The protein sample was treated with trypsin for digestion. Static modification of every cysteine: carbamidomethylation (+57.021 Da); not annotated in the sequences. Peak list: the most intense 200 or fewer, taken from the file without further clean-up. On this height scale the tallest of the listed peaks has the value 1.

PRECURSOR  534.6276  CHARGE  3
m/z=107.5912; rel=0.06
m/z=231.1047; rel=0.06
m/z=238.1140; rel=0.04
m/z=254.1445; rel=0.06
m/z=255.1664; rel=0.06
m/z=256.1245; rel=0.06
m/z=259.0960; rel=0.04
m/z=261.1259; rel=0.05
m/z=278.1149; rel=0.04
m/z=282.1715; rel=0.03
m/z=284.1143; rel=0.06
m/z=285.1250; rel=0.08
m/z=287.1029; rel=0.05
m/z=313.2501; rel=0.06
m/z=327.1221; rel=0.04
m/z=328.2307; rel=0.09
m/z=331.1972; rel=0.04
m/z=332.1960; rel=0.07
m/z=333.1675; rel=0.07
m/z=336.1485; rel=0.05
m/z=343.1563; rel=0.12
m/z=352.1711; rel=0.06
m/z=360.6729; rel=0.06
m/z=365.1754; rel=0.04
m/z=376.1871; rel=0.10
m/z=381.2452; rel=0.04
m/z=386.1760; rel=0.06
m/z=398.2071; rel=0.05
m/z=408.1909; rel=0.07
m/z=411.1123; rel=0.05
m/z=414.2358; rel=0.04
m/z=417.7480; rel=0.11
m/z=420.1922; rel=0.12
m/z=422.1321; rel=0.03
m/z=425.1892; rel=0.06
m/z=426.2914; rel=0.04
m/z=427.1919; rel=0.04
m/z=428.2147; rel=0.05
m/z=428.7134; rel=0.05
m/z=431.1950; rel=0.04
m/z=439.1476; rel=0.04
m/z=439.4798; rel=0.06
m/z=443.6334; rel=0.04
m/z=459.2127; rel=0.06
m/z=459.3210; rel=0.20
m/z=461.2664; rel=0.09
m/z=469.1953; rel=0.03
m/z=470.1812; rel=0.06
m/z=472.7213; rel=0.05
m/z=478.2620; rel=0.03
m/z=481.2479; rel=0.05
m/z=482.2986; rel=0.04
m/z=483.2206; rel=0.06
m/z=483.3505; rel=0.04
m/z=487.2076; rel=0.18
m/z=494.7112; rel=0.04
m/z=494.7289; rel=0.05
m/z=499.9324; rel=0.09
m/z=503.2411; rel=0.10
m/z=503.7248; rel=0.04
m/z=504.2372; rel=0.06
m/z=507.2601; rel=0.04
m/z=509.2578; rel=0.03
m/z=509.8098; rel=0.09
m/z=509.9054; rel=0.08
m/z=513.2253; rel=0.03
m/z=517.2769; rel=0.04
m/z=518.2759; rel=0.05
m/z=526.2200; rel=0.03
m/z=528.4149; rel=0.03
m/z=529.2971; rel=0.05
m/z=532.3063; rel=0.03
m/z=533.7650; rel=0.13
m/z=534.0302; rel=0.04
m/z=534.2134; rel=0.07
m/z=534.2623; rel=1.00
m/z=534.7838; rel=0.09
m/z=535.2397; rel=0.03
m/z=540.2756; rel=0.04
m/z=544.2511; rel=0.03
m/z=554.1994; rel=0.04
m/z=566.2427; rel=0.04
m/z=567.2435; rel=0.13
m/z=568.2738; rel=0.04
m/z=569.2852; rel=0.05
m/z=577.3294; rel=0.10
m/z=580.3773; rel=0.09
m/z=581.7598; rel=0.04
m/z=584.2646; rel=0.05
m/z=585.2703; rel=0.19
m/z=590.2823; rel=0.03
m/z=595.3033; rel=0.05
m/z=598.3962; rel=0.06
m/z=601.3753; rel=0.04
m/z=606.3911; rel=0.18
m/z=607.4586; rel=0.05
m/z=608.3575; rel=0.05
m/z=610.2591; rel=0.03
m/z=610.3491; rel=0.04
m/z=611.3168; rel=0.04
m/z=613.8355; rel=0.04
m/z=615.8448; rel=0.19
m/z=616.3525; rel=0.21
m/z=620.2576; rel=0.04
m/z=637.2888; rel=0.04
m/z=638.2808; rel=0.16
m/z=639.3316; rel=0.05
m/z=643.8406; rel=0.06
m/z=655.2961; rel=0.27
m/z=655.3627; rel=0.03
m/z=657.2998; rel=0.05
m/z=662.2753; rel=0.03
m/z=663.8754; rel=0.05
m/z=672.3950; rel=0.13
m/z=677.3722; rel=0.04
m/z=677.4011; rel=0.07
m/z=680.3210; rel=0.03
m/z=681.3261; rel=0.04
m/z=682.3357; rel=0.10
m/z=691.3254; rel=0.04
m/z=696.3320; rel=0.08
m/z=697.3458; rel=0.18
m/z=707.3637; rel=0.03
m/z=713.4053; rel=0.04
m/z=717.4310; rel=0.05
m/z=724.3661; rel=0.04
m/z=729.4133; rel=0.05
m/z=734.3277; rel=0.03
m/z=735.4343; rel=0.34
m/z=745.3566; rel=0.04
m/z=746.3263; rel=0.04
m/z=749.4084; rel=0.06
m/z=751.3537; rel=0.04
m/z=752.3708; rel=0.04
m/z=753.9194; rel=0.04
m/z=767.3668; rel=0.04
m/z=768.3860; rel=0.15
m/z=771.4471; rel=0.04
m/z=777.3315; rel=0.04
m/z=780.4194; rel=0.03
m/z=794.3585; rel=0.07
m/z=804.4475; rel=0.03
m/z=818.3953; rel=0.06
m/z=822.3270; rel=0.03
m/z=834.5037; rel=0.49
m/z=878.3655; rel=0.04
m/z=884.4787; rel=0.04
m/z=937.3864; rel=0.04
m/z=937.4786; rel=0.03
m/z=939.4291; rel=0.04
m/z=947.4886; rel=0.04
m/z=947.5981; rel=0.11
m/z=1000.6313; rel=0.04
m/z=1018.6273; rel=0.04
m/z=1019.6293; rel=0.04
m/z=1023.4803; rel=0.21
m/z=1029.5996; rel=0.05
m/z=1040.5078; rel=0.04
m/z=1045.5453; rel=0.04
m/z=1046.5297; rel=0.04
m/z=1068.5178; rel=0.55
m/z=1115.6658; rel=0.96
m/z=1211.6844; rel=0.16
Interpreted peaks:
  231.1047 a3
  328.2307 y3-H2O
  332.1960 internal-FIA
  343.1563 internal-NID
  381.2452 internal-PAIV
  417.7480 y7^2
  459.2127 a5
  459.3210 y4
  469.1953 b5-H2O
  470.1812 b5-NH3
  487.2076 b5
  509.8098 y9^2
  566.2427 b6-H2O
  567.2435 b6-NH3
  584.2646 b6
  606.3911 y5
  615.8448 y11^2
  637.2888 b7-H2O
  638.2808 b7-NH3
  655.2961 b7
  663.8754 y12-NH3^2
  672.3950 y12^2
  717.4310 y6-H2O
  729.4133 y13^2
  735.4343 y6
  749.4084 y14-NH3^2
  751.3537 b8-NH3
  768.3860 b8
  834.5037 y7
  947.5981 y8
  1018.6273 y9
  1019.6293 y9 isotope
  1115.6658 y10
Possible peptides: {"SGNIDPAIVEFIAKK": "firm, 99%"}
Monoisotopic mass: 1600.8825 Da; Matched intensity: 35%; Cleavages seen: 10 of 14; Measured neutral mass: 1600.861 Da; Order taken from the database: S1-G2, I12-K15